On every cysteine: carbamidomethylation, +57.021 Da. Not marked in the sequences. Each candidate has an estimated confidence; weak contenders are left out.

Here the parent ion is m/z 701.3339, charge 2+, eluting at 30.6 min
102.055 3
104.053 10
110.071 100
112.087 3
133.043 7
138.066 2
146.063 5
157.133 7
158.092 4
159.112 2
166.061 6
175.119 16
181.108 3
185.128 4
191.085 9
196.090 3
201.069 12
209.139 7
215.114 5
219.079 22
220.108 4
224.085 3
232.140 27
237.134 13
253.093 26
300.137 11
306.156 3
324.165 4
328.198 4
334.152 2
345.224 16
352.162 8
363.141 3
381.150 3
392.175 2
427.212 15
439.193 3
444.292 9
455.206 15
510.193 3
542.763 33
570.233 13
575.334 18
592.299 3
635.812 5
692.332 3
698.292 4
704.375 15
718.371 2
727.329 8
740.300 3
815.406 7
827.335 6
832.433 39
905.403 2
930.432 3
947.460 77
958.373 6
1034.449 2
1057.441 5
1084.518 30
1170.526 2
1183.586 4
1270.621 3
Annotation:
175.12 y1 +R
232.14 y2 +G
345.22 y3 +I
444.29 y4 +V
575.33 y5 +M
704.38 y6 +E
832.43 y7 +Q
947.46 y8 +D
1084.52 y9 +H
542.76 y9^2
1183.59 y10 +V
592.30 y10^2
1270.62 y11 +S
635.81 y11^2
219.08 b2 +MS
455.21 b4 +VH
570.23 b5 +D
698.29 b6 +Q
827.34 b7 +E
958.37 b8 +M
1057.44 b9 +V
1170.53 b10 +I
158.09 y1-NH3
215.11 y2-NH3
328.20 y3-NH3
815.41 y7-NH3
930.43 y8-NH3
201.07 b2-H2O
300.14 b3-H2O
191.09 a2
427.21 a4
692.33 p-H2O^2
209.14 internal VH-CO
237.13 internal VH
253.09 internal HD
306.16 internal SVH-H2O
324.17 internal SVH
352.16 internal VHD
381.15 internal HDQ
439.19 internal SVHD
510.19 internal HDQE
102.06 Imm-E
104.05 Imm-M
110.07 Imm-H
112.09 Imm-R-NH3
Rank 1: MSVHDQEMVIGR, probability 0.99
Molecular formula: C57H96N18O19S2 | Precursor mass error: -0.6 ppm | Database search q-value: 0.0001 | Organism: Escherichia coli | Neutral mass: 1400.653 Da | Order not fixed by the main ion series: none

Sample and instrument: Sample species: Escherichia coli. The sample: run type: fraction series; material: cells; pool: peptides of all growth temperatures (37°C and 42°C); extract: high pH reversed-phase peptide fraction. Enzyme used for proteolysis: trypsin. Run on Q Exactive.